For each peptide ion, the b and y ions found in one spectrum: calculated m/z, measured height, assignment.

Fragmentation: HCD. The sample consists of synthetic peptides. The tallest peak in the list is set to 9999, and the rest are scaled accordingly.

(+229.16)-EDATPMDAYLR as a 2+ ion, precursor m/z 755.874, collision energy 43
175.119 6699 y1,
288.203 800 y2,
359.213 2300 b1,
451.266 600 y3,
474.240 7099 b2,
522.303 9999 y4,
545.277 3300 b3,
637.330 400 y5,
646.325 5698 b4,
865.424 1400 y7,
874.418 300 b6,
966.471 200 y8,
989.445 2700 b7,
1037.508 1800 y9,
1060.482 900 b8,
1152.535 400 y10

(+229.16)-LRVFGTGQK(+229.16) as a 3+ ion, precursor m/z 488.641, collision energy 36
250.181 3300 b2++,
252.671 500 y2++,
281.182 500 y3++,
299.716 300 b3++,
343.254 1200 b1,
373.250 500 b4++,
376.276 9999 y1,
401.760 900 b5++,
452.284 800 b6++,
480.795 800 b7++,
499.355 500 b2,
504.334 3100 y2,
544.824 2099 b8++,
561.356 8100 y3,
662.403 1800 y4,
719.425 3999 y5,
802.514 500 b5,
866.493 1600 y6,
903.561 400 b6,
965.562 1300 y7,
1088.641 1100 b8

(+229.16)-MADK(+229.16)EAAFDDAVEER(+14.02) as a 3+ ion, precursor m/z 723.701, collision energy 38
189.135 7797 y1,
318.177 7001 y2,
361.211 2199 b1,
432.248 1100 b2,
447.220 600 y3,
452.770 500 b4++,
517.291 3999 b5++,
547.275 4799 b3,
552.810 2700 b6++,
588.328 3999 b7++,
617.325 5898 y5,
661.863 1500 b8++,
719.376 4099 b9++,
732.352 3899 y6,
776.890 9999 b10++,
811.915 5698 y12++,
812.408 8500 b11++,
847.379 1100 y7,
861.942 1899 b12++,
869.428 800 y13++,
904.947 1999 y14++,
926.464 2300 b13++,
990.985 700 b14++,
994.448 1400 y8,
1065.485 1300 y9,
1136.522 1600 y10,
1265.564 500 y11

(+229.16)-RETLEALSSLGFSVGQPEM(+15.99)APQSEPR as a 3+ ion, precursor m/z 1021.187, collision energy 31
175.119 200 y1,
272.172 3100 y2,
357.182 300 y6++,
386.271 100 b1,
401.214 400 y3,
429.748 400 b5++,
465.266 300 b6++,
488.246 500 y4,
515.314 100 b2,
521.808 700 b7++,
565.324 800 b8++,
579.266 5097 y10++,
608.840 1899 b9++,
643.296 200 y11++,
665.382 1600 b10++,
671.806 200 y12++,
693.893 4799 b11++,
713.358 3798 y6,
721.341 200 y13++,
729.446 200 b4,
764.857 200 y14++,
767.427 3601 b12++,
784.395 1700 y7,
810.943 5800 b13++,
858.488 600 b5,
860.478 2500 b14++,
888.988 3300 b15++,
929.525 500 b6,
931.430 1000 y8,
953.018 9398 b16++,
1001.544 200 b17++,
1042.609 800 b7,
1060.473 600 y9,
1066.065 900 b18++,
1129.641 600 b8,
1139.583 900 b19++,
1157.526 9999 y10,
1175.102 900 b20++,
1216.673 700 b9,
1285.584 700 y11,
1287.657 200 b22++,
1329.758 900 b10,
1342.606 3899 y12,
1386.779 1100 b11,
1395.694 600 b24++,
1441.674 700 y13,
1528.706 800 y14,
1533.847 700 b12,
1620.879 500 b13,
1675.774 200 y15,
1719.948 600 b14,
1732.796 400 y16,
1776.969 500 b15,
1905.028 800 b16

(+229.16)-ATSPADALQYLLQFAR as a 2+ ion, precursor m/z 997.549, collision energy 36
175.119 2600 y1,
246.156 200 y2,
301.207 5097 b1,
393.224 1200 y3,
402.255 4799 b2,
489.287 5800 b3,
521.283 700 y4,
634.367 1100 y5,
657.377 800 b5,
747.451 900 y6,
772.404 7201 b6,
843.441 3401 b7,
910.515 1200 y7,
956.525 1899 b8,
1038.573 1600 y8,
1084.584 2500 b9,
1151.657 1000 y9,
1222.694 9999 y10,
1247.647 1400 b10,
1337.721 1200 y11,
1360.731 1000 b11,
1408.758 900 y12,
1473.815 900 b12,
1505.811 7499 y13,
1592.843 3100 y14,
1601.874 300 b13,
1693.891 3200 y15,
1819.979 400 b15

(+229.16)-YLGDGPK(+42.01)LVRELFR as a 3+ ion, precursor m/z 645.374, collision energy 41
175.119 4099 y1,
322.187 600 y2,
393.234 2199 b1,
435.271 1200 y3,
466.787 200 y7++,
501.777 100 b7++,
506.318 900 b2,
563.339 800 b3,
564.314 1100 y4,
600.367 400 y9++,
628.877 9999 y10++,
678.366 4399 b4,
685.903 300 b10++,
686.391 400 y11++,
714.902 500 y12++,
720.415 100 y5,
735.387 1700 b5,
750.425 700 b11++,
771.444 600 y13++,
806.967 300 b12++,
832.440 300 b6,
880.501 300 b13++,
1002.546 500 b7,
1115.630 100 b8,
1214.698 100 b9